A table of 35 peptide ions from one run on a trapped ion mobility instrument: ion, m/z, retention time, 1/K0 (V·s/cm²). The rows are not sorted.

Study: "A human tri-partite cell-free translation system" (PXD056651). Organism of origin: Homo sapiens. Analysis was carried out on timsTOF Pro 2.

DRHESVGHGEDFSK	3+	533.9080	10.6	0.824
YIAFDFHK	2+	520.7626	55.0	0.848
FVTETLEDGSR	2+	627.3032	43.7	0.909
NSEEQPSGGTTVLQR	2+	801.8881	29.8	1.009
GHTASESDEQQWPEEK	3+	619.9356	21.7	0.854
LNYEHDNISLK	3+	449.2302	39.5	0.747
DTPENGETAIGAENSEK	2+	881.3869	27.9	1.041
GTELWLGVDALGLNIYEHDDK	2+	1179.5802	104.1	1.412
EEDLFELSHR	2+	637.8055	54.8	0.942
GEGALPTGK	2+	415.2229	18.4	0.735
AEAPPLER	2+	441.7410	24.5	0.778
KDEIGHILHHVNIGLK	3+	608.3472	55.2	0.882
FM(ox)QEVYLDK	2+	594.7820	44.6	0.898
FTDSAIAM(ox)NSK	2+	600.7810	26.7	0.884
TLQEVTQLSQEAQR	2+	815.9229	54.2	1.046
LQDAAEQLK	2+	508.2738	24.9	0.835
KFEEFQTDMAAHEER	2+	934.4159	38.6	1.079
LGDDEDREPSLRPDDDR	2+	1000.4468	29.4	1.103
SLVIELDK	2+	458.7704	61.4	0.805
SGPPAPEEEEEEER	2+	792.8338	23.0	0.996
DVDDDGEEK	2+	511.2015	9.3	0.838
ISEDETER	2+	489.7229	11.0	0.822
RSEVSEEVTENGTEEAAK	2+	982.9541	22.3	1.104
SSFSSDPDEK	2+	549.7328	15.2	0.854
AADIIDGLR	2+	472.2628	57.5	0.806
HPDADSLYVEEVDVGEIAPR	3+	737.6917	77.2	0.998
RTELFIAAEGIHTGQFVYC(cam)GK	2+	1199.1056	73.9	1.282
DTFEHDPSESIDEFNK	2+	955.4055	55.3	1.082
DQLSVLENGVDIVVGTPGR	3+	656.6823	103.7	0.896
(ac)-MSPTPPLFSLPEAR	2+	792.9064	105.0	1.010
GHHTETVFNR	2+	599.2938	12.0	0.902
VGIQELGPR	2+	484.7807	45.5	0.793
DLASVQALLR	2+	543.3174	85.2	0.842
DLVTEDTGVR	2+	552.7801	39.5	0.847
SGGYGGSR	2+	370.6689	7.8	0.724